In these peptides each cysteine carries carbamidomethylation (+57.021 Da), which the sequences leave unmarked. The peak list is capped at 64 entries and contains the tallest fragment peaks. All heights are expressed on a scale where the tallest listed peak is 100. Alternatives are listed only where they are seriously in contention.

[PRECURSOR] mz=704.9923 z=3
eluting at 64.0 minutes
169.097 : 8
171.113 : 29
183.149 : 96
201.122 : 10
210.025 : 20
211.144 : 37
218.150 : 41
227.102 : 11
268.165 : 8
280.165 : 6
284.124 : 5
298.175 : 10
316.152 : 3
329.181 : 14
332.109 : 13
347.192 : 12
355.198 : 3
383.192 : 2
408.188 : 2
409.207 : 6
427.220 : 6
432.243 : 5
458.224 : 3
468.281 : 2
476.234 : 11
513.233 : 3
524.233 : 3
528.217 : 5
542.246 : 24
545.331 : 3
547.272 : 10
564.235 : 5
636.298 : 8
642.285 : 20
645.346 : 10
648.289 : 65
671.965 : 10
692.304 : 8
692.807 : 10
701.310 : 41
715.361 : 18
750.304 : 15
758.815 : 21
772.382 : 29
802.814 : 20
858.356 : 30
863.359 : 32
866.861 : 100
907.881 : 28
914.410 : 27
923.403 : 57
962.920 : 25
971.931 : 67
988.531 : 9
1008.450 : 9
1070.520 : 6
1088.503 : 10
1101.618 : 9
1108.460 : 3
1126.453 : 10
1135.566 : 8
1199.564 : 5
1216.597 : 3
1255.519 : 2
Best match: VAPLSEDFKGQMGPAAEEAK, carrying a calcium ion in place of two protons (+37.947 Da) at an undetermined site, strong
Peak identities: 866.861: y16++; 183.149: int. PL-CO; 971.931: y18++; 648.289: y18+++; 923.403: y17++; 218.150: y2; 211.144: int. PL; 171.113: b2; 772.382: y8; 962.920: y18-H2O++; 715.361: y7; 750.304: b7; 329.181: y3-H2O; 347.192: y3; 476.234: y4; 547.272: y5; 1088.503: y11; 298.175: int. PLS; 201.122: y2-NH3; 671.965: y19+++; 169.097: int. AP; 268.165: b3; 280.165: int. PLS-H2O; 427.220: int. PLSE; 1199.564: y12-NH3; 458.224: y4-H2O; 513.233: b9++; 1216.597: y12; 468.281: b5

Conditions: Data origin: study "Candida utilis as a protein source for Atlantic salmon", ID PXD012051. The sample was sourced from Salmo salar. The sample: material: blood plasma. Protease used: trypsin. Instrument | Q Exactive.